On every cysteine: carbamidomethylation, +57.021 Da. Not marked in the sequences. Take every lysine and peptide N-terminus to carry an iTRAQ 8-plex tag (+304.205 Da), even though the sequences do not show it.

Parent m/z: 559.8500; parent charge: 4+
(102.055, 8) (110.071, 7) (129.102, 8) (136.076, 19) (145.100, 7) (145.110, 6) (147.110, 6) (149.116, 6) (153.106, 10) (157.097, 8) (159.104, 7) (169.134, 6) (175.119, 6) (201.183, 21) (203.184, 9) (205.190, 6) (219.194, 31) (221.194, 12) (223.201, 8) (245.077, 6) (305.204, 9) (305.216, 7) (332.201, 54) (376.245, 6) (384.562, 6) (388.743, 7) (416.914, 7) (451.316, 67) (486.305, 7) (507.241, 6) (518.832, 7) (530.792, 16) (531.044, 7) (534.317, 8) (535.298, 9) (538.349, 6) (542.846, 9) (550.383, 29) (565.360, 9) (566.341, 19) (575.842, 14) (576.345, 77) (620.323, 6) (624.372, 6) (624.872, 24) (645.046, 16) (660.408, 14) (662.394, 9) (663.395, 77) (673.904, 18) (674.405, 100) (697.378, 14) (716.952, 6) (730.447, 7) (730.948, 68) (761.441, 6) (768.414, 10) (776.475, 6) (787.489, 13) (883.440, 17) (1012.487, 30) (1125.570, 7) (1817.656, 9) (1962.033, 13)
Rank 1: VKAEDPVLLPDK
Confidence in the match: 0.99
Molecular formula: C81[13C]21H174N23[15N]3O28; Precursor error: +4.6 ppm; Matched intensity: 51%; Cleavages seen: 8 of 11; Observed mass: 2235.371 Da
Fragment matches: 451.32 [y1], 566.34 [y2], 663.40 [y3], 332.20 [y3^2+], 776.48 [y4], 388.74 [y4^2+], 518.83 [b4^2+], 576.35 [b5^2+], 624.87 [b6^2+], 674.41 [b7^2+], 730.95 [b8^2+], 787.49 [b9^2+], 486.31 [y6-17^2+], 245.08 [internal-ED], 102.06 [immonium E], 305.22 [tag ion]

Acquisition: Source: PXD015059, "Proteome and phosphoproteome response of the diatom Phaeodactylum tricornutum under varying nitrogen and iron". Material from Phaeodactylum tricornutum was analysed. The spectra were recorded on LTQ Orbitrap Velos.